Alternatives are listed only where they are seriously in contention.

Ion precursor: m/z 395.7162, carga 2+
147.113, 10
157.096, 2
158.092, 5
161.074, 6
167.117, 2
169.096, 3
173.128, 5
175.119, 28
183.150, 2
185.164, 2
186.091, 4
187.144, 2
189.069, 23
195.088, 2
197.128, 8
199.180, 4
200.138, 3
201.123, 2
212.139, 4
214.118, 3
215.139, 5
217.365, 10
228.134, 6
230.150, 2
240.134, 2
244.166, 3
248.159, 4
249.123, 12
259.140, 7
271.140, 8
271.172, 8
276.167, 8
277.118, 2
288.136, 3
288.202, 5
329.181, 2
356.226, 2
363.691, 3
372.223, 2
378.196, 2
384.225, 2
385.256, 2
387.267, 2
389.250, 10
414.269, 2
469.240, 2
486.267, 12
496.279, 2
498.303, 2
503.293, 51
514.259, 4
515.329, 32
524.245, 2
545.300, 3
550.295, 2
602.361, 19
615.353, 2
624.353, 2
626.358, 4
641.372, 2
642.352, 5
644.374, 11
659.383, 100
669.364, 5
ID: MGVNLTR
Est. probability: 99%
Modified residues: none
Formula: C32H59N11O10S
Theoretical neutral mass: 789.4167 Da
Precursor mass error: +1.4 ppm
Bond coverage: 6 of 6
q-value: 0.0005
Source protein: Pyrroline-5-carboxylate reductase 2 (PYCR2, Q96C36)
Location: 48-54
Protein's organism: Homo sapiens
Measured neutral mass: 789.418 Da
Order taken from the database: none
Fragment ions: 175.119 -> y1, 276.167 -> y2, 389.250 -> y3, 503.293 -> y4, 602.361 -> y5, 659.383 -> y6, 189.069 -> b2, 288.136 -> b3, 158.092 -> y1-17, 259.140 -> y2-17, 372.223 -> y3-17, 486.267 -> y4-17, 641.372 -> y6-18, 642.352 -> y6-17, 161.074 -> a2, 157.096 -> GV internal, 187.144 -> LT-28 internal, 197.128 -> LT-18 internal, 200.138 -> NL-28 internal, 214.118 -> VN internal, 215.139 -> LT internal, 228.134 -> NL internal, 271.140 -> GVN internal, 329.181 -> NLT internal, 384.225 -> GVNL internal

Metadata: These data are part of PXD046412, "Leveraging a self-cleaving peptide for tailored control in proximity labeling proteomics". Material from Homo sapiens was analysed. Conditions of this sample: material: cells; extract: streptavidin pull-down of biotinylated proteins. The digestion used trypsin. Analysis was carried out on Q Exactive HF. The peak lists were processed by MaxQuant, which moves fragments of known charge to their 1+ m/z.